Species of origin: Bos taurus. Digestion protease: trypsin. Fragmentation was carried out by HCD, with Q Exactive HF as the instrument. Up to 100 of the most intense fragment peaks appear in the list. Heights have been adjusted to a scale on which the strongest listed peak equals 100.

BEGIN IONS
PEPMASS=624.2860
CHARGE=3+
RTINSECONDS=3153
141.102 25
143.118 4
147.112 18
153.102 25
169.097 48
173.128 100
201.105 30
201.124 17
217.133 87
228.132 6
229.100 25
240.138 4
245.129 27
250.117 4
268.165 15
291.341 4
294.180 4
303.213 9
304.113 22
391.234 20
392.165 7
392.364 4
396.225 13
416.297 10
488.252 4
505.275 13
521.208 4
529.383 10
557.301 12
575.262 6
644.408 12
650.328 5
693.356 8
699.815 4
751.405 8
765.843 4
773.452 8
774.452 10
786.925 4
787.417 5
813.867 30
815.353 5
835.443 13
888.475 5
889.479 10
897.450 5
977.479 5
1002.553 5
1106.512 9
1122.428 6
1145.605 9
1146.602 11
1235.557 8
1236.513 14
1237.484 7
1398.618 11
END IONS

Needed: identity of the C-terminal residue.
Lysine, symbol K.

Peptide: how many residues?
15 residues in total.

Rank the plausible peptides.
FPPMYEENSRDNPFK, probability 99%

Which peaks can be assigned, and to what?
217.133 a2; 813.867 y13(2+); 245.129 b2; 391.234 y3; 147.112 y1; 505.275 y4; 1398.618 y11; 1106.512 y9; 1235.557 y10; 392.165 internal-PMY; 575.262 y14(3+); 977.479 y8; 521.208 internal-PMYE; 294.180 y2; 699.815 y11(2+); 488.252 y4-NH3